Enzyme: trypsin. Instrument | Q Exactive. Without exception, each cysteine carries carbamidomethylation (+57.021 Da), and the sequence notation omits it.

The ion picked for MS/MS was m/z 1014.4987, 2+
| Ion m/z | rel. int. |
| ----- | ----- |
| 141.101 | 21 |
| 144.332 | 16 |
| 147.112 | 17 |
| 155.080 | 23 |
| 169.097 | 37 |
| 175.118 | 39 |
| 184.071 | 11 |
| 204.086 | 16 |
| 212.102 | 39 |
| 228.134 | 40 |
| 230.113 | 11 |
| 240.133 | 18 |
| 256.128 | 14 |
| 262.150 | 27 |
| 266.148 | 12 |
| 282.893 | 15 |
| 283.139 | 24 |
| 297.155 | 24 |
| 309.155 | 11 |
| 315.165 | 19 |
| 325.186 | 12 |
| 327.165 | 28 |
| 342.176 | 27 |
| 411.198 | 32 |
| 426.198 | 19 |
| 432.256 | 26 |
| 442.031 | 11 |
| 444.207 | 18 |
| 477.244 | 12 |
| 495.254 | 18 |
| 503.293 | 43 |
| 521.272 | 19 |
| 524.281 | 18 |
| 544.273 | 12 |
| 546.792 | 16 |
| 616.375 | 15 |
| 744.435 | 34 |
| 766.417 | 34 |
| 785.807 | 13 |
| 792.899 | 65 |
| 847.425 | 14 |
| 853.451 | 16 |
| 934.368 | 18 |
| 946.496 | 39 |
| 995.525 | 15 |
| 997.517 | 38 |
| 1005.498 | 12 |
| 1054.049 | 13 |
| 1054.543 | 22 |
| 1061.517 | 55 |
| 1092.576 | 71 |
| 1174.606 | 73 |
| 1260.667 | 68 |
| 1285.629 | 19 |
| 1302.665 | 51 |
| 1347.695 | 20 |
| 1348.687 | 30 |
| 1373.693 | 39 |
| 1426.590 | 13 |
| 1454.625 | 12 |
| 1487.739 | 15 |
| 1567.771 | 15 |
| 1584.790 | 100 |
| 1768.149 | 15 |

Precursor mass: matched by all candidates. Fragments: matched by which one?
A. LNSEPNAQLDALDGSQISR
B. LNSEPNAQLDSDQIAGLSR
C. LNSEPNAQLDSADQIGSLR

LNSEPNAQLDSDQIAGLSR, option B. Matched ions (b and y): 14 for A, 17 for B and 13 for C.

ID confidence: 99%
Peak labels: 1584.790: y15, 1174.606: y11, 792.899: y15 2+, 1061.517: y10, 1302.665: y12, 503.293: y5, 228.134: b2, 175.118: y1, 946.496: y9, 1373.693: y13, 212.102: PN internal, 744.435: y7, 411.198: PNAQ internal, 262.150: y2, 432.256: y4, 297.155: b3-H2O, 283.139: PNA internal, 1285.629: y12-NH3, 426.198: b4-H2O, 315.165: b3, 444.207: b4, 524.281: PNAQL internal, 1487.739: y14, 616.375: y6, 1567.771: y15-NH3, 1005.498: precursor-H2O 2+